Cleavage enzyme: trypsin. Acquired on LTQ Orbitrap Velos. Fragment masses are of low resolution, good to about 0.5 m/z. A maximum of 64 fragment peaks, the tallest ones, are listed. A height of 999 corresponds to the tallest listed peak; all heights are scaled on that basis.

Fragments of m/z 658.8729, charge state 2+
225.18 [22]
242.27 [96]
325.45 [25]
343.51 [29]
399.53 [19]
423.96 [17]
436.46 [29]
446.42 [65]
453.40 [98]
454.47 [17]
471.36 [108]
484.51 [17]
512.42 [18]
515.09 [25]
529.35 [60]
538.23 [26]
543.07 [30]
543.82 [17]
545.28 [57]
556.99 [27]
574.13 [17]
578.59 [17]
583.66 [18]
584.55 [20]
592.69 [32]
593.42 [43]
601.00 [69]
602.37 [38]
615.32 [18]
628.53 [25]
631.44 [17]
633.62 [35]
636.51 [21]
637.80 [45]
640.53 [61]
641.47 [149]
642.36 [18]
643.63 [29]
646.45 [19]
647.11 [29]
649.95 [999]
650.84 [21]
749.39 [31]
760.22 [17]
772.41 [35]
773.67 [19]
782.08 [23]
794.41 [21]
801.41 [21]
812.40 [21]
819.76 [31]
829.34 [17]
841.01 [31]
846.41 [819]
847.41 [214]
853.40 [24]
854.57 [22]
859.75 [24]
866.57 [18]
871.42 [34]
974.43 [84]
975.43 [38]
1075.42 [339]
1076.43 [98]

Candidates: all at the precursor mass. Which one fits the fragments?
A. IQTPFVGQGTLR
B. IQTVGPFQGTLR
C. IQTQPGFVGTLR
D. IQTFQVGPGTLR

Answer: C, IQTQPGFVGTLR. Per candidate, the matched b and y ions number 10 for A, 9 for B, 14 for C and 9 for D.

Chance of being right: 99%
Peak identities: 225.18 is b2-NH3, 242.27 is b2, 446.42 is y4, 453.40 is b4-H2O, 454.47 is b4-H2O+i, 471.36 is b4, 538.23 is y10^2, 545.28 is y5, 602.37 is y11^2, 649.95 is p-H2O^2, 749.39 is y7, 772.41 is b7, 846.41 is y8, 847.41 is y8+i, 853.40 is b8-H2O, 871.42 is b8, 974.43 is y9, 975.43 is y9+i, 1075.42 is y10, 1076.43 is y10+i